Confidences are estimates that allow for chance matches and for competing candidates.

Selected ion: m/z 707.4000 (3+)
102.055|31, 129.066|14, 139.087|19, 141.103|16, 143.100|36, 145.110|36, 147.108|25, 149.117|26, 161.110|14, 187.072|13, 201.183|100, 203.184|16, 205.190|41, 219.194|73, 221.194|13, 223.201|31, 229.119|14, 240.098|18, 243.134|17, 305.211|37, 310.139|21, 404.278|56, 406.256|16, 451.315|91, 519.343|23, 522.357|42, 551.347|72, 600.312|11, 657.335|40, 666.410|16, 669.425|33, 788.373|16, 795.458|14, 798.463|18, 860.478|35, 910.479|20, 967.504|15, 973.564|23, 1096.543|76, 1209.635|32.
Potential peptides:
* [iTRAQ8plex]-TLFEDGELLEFAK[iTRAQ8plex] [90%]
Modified residues: an iTRAQ 8-plex tag on the N-terminus and an iTRAQ 8-plex tag on K13
Chemical formula: C84[13C]14H154N20[15N]2O29
Theoretical neutral mass: 2119.1662 Da
Intensity explained: 37%
Bonds covered: 12 of 12
Protein: N-acetyltaurine hydrolase (A0A3Q1F0R4)
Location: 234-246
Measured neutral mass: 2119.178 Da
Ion assignments:
m/z 451.315: y1
m/z 1096.543: b7
m/z 522.357: y2
m/z 305.211: whole tag
m/z 669.425: y3
m/z 1209.635: b8
m/z 102.055: imm. E
m/z 519.343: b2
m/z 910.479: b5
m/z 798.463: y4
m/z 406.256: b1
m/z 666.410: b3
m/z 967.504: b6
m/z 795.458: b4

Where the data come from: The biological source of the sample is Acanthochromis polyacanthus. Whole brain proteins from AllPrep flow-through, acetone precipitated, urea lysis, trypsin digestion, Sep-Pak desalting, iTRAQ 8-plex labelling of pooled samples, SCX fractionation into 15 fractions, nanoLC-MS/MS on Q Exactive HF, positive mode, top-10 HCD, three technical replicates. Enzymatic digestion was performed using trypsin. Source instrument: Q Exactive HF.